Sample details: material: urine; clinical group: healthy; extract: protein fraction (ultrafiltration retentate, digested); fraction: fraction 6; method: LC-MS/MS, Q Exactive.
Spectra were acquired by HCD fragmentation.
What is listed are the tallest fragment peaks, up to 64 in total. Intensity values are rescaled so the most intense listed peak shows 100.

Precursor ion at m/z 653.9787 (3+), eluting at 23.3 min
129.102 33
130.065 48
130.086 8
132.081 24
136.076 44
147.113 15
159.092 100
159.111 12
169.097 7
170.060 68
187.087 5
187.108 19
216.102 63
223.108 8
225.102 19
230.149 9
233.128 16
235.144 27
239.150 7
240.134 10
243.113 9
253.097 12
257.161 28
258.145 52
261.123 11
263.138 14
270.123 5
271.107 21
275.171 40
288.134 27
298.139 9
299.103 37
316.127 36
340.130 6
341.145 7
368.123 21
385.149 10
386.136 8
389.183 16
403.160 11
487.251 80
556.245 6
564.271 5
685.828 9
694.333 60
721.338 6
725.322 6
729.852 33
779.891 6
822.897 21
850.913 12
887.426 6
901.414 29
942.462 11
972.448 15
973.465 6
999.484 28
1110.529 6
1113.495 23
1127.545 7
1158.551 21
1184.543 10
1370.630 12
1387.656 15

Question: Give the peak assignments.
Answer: {"159.09": "W immonium", "487.25": "y4", "694.33": "y12^2", "258.15": "y2-17", "136.08": "Y immonium", "275.17": "y2", "316.13": "b2", "729.85": "y13^2", "129.10": "y1-18", "999.48": "y9", "257.16": "y2-18", "288.13": "a2", "822.90": "y15^2", "187.11": "int SV", "389.18": "int PYQ", "233.13": "int PY-28", "147.11": "y1", "1387.66": "y12", "1370.63": "y12-17", "159.11": "int SV-28", "942.46": "y8", "261.12": "int PY", "403.16": "b3", "1184.54": "b11-18", "385.15": "b3-18", "130.09": "y1-17", "1127.55": "y10", "341.15": "int PDQ", "169.10": "int AP", "887.43": "y16^2", "721.34": "y13-17^2", "564.27": "y10^2", "187.09": "y3-17^2"}

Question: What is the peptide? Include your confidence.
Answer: WESVAPYQGPSRDPDQK
Assignment confidence: very strong

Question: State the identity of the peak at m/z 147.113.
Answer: The peak at m/z 147.113 comes from y1, that is, the last residue (K), charge 1+.

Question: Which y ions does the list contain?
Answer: y1, y2, y4, y8, y9, y10, y12, y13, y15 and y16.

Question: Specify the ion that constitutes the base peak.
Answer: The ion observed at m/z 159.092 is W immonium. It represents the immonium ion of tryptophan.